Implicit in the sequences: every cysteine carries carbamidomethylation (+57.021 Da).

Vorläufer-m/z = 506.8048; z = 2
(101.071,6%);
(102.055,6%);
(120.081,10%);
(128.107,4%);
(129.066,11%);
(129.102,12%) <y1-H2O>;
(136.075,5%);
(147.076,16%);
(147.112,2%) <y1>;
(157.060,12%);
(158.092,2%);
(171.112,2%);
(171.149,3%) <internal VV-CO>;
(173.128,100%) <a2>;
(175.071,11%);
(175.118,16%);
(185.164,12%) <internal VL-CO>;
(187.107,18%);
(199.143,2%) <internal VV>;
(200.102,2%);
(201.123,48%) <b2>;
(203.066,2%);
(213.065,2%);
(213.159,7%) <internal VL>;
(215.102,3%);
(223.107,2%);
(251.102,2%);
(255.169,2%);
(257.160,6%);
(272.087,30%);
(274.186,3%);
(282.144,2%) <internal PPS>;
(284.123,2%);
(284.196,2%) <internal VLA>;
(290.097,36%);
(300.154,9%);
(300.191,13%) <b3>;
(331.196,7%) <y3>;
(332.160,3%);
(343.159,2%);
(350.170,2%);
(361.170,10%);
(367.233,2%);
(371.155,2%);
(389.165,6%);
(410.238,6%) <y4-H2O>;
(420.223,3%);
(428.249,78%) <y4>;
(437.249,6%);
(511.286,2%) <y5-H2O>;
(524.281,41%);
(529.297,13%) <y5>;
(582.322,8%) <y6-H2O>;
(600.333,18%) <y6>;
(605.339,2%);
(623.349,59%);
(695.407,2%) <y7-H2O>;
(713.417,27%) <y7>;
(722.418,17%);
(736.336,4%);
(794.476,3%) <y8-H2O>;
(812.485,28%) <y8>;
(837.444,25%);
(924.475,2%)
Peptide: TVVLATPPSK - 99%
Modified residues: none
Calculated mass: 1011.5964 Da
Cleavages seen: 7 of 9
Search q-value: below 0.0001
Measured neutral mass: 1011.595 Da
Order not shown by the fragments: T1-V2, P8-S9
Apparently also in the isolation window: SSDVVSYVR [z=2] - 175.07 -> b2, 175.12 -> y1, 274.19 -> y2, 290.10 -> b3, 389.17 -> b4, 437.25 -> y3, 524.28 -> y4, 623.35 -> y5, 722.42 -> y6, 837.44 -> y7, 924.48 -> y8

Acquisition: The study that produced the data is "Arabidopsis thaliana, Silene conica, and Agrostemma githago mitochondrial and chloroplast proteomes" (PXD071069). Sample conditions: organism: Arabidopsis thaliana; strain: Col-0; material: purified chloroplasts from rosette leaves; time: about 9 weeks after sowing; medium: potting mix, short day (10 h light); extract: PreOmics iST lysis, S-trap tryptic digest. The protease used was trypsin. Note that the data were acquired on Q Exactive HF with HCD fragmentation.